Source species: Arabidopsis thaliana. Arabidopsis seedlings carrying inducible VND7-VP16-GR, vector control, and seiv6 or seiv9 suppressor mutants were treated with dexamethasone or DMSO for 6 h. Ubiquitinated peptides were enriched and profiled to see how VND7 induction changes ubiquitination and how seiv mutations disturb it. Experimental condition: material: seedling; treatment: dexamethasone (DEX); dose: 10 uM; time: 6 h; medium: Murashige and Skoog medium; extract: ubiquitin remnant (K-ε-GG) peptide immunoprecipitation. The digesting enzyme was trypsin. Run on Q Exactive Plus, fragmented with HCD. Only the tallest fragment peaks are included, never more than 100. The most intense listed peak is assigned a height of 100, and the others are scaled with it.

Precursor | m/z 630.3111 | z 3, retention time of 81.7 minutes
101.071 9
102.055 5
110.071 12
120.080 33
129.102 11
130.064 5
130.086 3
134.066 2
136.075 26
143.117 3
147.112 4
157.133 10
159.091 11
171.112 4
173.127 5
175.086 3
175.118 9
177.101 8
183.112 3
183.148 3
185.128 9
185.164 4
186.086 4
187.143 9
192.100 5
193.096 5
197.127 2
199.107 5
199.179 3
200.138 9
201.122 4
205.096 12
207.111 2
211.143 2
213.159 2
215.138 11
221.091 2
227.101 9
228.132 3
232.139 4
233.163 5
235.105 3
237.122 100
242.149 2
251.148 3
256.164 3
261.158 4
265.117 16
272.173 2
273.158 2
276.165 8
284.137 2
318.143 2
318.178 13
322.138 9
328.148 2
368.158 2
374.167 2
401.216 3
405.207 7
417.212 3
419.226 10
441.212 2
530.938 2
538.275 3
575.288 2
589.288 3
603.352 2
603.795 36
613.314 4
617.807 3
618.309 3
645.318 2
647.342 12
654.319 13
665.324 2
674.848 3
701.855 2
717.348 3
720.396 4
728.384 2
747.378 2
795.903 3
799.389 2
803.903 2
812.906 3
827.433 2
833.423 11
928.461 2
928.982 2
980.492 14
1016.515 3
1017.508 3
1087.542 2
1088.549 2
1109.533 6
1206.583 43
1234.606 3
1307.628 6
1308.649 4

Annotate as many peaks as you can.
a2 at 237.122 | y8 at 1206.583 | y8 2+ at 603.795 | imm F at 120.080 | imm Y at 136.075 | b2 at 265.117 | y6 at 980.492 | internal-GFL at 318.178 | y9 2+ at 654.319 | internal-GF at 205.096 | y4 at 647.342 | imm W at 159.091 | internal-LT at 215.138 | y5 at 833.423 | internal-GFLT at 419.226 | y1 at 175.118 | internal-LT-CO at 187.143 | b3 at 322.138 | internal-PE at 227.101 | y2 at 276.165 | internal-GF-CO at 177.101 | y3 at 405.207 | y7 at 1109.533 | y9 at 1307.628 | internal-TP at 199.107 | internal-FL-CO at 233.163 | imm E at 102.055 | internal-YG-CO at 193.096 | internal-FL at 261.158 | internal-TP-CO at 171.112 | y5 2+ at 417.212 | y12 2+ at 812.906 | b6-H2O at 665.324 | y10-H2O 2+ at 701.855 | internal-YGF at 368.158 | y12-H2O 2+ at 803.903 | internal-PEF at 374.167 | internal-LT-H2O at 197.127 | internal-TPE at 328.148 | y9-H2O 2+ at 645.318 | internal-YG at 221.091

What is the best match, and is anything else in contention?
TYGFLTPEFWK[+114.0429]ETR
Confidence: 99%

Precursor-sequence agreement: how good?
The deviation from the calculated m/z of 630.3125 is -2.2 ppm.

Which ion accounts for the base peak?
m/z 237.122, ion a2, the first 2 residues (TY), charge 1+, minus CO.